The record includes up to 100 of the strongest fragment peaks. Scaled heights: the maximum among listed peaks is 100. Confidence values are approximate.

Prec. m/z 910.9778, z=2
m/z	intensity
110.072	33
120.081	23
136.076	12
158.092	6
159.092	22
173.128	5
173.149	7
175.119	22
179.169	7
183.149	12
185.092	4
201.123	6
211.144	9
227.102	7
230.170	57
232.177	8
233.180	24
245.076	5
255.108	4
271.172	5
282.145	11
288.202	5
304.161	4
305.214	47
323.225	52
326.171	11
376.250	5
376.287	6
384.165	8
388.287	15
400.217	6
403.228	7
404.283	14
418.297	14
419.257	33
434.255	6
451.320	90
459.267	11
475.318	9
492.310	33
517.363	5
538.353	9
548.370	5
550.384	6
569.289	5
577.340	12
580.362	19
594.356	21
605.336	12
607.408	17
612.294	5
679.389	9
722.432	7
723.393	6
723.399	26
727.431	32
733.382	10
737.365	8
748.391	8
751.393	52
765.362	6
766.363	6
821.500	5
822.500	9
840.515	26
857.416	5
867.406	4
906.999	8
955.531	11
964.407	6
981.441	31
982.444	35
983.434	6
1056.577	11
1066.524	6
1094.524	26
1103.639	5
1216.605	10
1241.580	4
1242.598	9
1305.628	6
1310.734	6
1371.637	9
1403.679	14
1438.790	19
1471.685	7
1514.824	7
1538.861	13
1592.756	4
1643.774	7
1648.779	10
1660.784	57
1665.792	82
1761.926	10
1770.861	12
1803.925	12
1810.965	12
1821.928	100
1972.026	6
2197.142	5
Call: (tmtpro)-NWC(cam)TDIFEK(tmtpro)
Certainty: 0.99
Mods: a TMTpro tag on the N-terminus, carbamidomethylation on C3 and a TMTpro tag on K9 | Elemental formula: C70[13C]14H127N15[15N]4O23S | Precursor mass error: -0.7 ppm | Explained intensity: 28% | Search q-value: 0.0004 | Taxon: Python bivittatus | Order not fixed by the main ion series: T4-D5
Peaks accounted for: 120.081: imm F; 159.092: imm W; 305.214: tag ion; 419.257: b1; 451.320: y1; 577.340: a2; 580.362: y2; 605.336: b2; 727.431: y3; 737.365: a3; 765.362: b3; 822.500: y4-18; 840.515: y4; 964.407: b5-17; 981.441: b5; 982.444: b5 isotope; 1066.524: a6; 1094.524: b6

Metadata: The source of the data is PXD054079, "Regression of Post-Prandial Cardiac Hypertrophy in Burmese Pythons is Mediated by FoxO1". Source species: Python bivittatus. Digestion protease: trypsin. Measurements were performed with Q Exactive HF-X as the instrument. Fragment peaks have been charge-reduced to 1+ wherever their charge could be determined.